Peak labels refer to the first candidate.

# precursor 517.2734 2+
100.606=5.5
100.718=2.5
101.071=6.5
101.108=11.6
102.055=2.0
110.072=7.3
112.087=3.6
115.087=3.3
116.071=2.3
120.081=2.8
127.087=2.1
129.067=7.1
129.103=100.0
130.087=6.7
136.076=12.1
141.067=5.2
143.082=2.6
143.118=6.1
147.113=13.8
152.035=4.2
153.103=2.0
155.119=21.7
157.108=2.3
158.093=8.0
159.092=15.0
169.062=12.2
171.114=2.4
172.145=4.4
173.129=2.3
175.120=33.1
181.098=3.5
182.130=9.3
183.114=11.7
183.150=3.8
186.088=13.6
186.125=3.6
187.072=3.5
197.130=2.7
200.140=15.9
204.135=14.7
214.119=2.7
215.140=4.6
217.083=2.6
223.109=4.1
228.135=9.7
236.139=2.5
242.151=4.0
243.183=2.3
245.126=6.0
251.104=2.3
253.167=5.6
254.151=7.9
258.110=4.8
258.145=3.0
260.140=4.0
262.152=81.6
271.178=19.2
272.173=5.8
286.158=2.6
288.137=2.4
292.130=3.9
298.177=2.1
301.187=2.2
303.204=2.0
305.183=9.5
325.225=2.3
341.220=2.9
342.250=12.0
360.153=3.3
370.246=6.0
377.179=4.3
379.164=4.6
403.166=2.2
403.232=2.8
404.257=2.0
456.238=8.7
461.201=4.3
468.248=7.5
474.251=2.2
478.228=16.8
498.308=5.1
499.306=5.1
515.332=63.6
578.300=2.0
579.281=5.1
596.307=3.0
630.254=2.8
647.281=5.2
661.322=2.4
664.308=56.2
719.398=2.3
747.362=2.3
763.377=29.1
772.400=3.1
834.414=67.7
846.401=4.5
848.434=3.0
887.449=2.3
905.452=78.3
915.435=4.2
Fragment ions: y2 (262.152); y8 (905.452); y7 (834.414); y5 (664.308); y1 (175.120); y6 (763.377); b3 (271.178); y4 (478.228); b2 (200.140); immonium W (159.092); a4 (342.250); b2-NH3 (183.114); a1 (101.108); b2-H2O (182.130); y1-NH3 (158.093); b3-NH3 (254.151); int(AV-CO) (143.118); b4 (370.246); y2-NH3 (245.126); b3-H2O (253.167); y5-NH3 (647.281); a2 (172.145); y3 (377.179); y4-NH3 (461.201); int(WT-CO) (260.140); int(AAV) (242.151); immonium R-NH3 (112.087); y3-NH3 (360.153); int(AA-CO) (115.087); b7 (772.400); int(VW) (286.158); int(AA) (143.082); int(TD) (217.083); int(WT) (288.137); int(AV) (171.114); a3 (243.183); y8-H2O (887.449); y1-H2O (157.108); int(WTD) (403.166)
Putative IDs:
1) KAAVWTDSR | 99%
Modified residues: none; Elemental formula: C45H72N14O14; Error: -2.9 ppm; Intensity explained: 55%; Bond coverage: 8 of 8; Precursor neutral mass: 1032.532 Da

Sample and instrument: Sample conditions: organism: human gut metagenome; material: feces; clinical group: healthy. The proteins underwent trypsin digestion. Spectra from orbitrap, fragmentation method HCD.